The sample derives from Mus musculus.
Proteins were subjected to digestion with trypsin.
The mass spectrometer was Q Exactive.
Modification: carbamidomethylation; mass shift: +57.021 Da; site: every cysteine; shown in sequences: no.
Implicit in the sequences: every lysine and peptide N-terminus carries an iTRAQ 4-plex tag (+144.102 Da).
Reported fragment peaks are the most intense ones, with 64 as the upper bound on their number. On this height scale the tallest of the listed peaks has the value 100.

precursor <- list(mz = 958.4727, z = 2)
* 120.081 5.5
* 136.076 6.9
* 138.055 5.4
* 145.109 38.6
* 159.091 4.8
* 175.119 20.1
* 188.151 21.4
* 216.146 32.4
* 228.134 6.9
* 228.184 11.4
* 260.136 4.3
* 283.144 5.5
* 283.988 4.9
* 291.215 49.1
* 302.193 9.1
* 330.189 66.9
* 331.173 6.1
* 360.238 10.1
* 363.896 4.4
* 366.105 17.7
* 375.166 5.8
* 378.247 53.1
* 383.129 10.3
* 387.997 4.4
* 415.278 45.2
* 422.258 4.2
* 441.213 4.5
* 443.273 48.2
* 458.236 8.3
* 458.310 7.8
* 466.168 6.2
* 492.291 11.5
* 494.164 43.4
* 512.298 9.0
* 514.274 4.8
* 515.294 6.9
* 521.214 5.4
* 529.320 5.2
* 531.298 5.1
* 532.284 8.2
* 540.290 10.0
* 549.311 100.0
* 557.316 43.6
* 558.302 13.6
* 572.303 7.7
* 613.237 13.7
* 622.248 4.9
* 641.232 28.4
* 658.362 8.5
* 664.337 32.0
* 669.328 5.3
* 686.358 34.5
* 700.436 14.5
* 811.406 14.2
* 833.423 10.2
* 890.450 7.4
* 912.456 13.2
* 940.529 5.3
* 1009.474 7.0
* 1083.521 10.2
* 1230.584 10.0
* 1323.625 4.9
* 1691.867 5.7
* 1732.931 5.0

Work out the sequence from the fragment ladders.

Precursor m/z 958.4727 at 2+ works out to 1914.931 Da neutral mass.

For the y series, read from the C-terminus and start from water plus a proton (19.018):
y1 291.215: +272.197 = K(+144.10)
y2 378.247: +87.032 = S
y3 492.291: +114.044 = N
y4 549.311: +57.020 = G
y5 664.337: +115.026 = D
y6 811.406: +147.069 = F
y7 912.456: +101.050 = T
y9 1083.521: +171.065 = possibly G + N (order not shown)
y10 1230.584: +147.063 = F
From the final y ion to the whole peptide (MH+): 685.35 = an unread stretch

b fragments, read from the N-terminus, starting with one proton (1.007):
b1 216.146: +215.139 = A with the terminal +144.10
b2 330.189: +114.043 = N
b3 443.273: +113.084 = L/I
b4 557.316: +114.043 = N
b5 686.358: +129.042 = E
b6 833.423: +147.065 = F
b7 890.450: +57.027 = G

Joining the ladders at b 890.450 and y 912.456: 114.04 = N

The matched peptide is ANLNEFGNTFDGNSK, calculated mass 1914.932 Da. The mass differences alone cannot distinguish L from I.

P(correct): 99%
Peak identities: y1 = 291.215; y2 = 378.247; y3 = 492.291; y4 = 549.311; y5 = 664.337; y6 = 811.406; y7 = 912.456; y9 = 1083.521; y10 = 1230.584; b1 = 216.146; b2 = 330.189; b3 = 443.273; b4 = 557.316; b5 = 686.358; b6 = 833.423; b7 = 890.450; y2-H2O = 360.238; y4-H2O = 531.298; y4-NH3 = 532.284; y8-NH3 = 1009.474; b4-NH3 = 540.290; b5-NH3 = 669.328; a1 = 188.151; a2 = 302.193; a3 = 415.278; a4 = 529.320; a5 = 658.362; internal-NL = 228.134; immonium F = 120.081; intact tag = 145.109